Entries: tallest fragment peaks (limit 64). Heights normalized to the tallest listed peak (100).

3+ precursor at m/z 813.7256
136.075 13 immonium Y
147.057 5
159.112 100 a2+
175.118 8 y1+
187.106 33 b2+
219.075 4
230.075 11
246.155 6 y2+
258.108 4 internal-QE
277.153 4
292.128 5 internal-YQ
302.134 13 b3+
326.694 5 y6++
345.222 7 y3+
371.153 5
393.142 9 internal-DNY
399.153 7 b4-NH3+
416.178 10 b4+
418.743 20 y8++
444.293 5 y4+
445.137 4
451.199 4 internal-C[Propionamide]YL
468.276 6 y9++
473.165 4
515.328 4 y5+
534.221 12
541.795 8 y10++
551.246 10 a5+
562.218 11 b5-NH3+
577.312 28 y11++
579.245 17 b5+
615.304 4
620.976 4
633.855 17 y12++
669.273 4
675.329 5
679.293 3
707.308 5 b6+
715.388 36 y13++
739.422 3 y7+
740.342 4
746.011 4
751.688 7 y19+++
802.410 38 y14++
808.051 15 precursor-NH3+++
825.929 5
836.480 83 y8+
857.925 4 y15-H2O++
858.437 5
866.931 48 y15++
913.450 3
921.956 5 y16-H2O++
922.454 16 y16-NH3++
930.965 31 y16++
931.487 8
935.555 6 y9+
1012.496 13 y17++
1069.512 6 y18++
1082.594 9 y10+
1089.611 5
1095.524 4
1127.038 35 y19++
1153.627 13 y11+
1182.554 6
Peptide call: SVDNYQEC[Propionamide]YLAM[Oxidation]VPSHAVVAR (prob. 90%)
PTMs: propionamide on C8 and oxidation on M12; Calculated mass: 2438.1359 Da; Mass error: +7.8 ppm; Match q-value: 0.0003; Observed mass: 2438.155 Da

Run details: Protein digestion was performed with trypsin. Dissociation method: HCD.